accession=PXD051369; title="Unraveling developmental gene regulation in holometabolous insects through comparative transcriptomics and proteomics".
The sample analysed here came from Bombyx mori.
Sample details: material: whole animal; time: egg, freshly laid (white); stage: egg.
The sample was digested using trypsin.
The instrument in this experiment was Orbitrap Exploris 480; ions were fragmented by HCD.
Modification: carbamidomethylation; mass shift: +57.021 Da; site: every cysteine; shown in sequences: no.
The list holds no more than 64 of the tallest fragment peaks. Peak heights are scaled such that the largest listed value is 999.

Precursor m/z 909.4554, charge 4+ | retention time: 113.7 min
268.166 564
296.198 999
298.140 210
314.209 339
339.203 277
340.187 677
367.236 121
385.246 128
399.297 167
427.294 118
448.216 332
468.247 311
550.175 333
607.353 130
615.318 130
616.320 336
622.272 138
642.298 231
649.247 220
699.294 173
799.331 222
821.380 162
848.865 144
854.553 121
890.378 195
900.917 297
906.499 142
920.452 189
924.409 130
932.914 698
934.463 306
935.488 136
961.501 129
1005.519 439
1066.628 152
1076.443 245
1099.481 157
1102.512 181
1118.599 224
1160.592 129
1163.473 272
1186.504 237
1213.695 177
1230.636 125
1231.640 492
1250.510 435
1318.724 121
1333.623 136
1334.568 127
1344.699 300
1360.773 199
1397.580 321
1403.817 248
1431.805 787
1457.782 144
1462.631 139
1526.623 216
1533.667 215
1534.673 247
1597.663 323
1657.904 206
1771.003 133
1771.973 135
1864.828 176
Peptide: LSLIASIRPDFFAPELPAVAEFSSGETM[Oxidation]GHSADR (confidence 99%)
Chemical formula: C161H248N42O52S | Calculated mass: 3633.7773 Da | Explained intensity: 71% | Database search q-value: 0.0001 | Organism: Bombyx mori | Measured neutral mass: 3633.792 Da
Explained peaks:
268.166  internal PAV
296.198  b3-H2O
298.140  internal APE
314.209  b3
339.203  internal PAVA
340.187  internal PEL
385.246  internal SLIA
399.297  a4
427.294  b4
448.216  y4
468.247  internal PAVAE
607.353  b11++
615.318  internal PAVAEF
622.272  y18+++
642.298  y6
699.294  y13++
799.331  y15++
848.865  y16++
854.553  b8
890.378  y8
900.917  y18-CH4SO++
924.409  y18-NH3++
932.914  y18++
1066.628  b10
1076.443  y10
1099.481  y11-CH4SO
1102.512  y21++
1163.473  y11
1213.695  b11
1250.510  y12
1360.773  b12
1397.580  y13
1403.817  a13
1431.805  b13
1462.631  y14-CH4SO
1526.623  y14
1533.667  y15-CH4SO
1534.673  y15-CH4SO 13C
1597.663  y15
1657.904  b15
1771.003  b16
1864.828  y18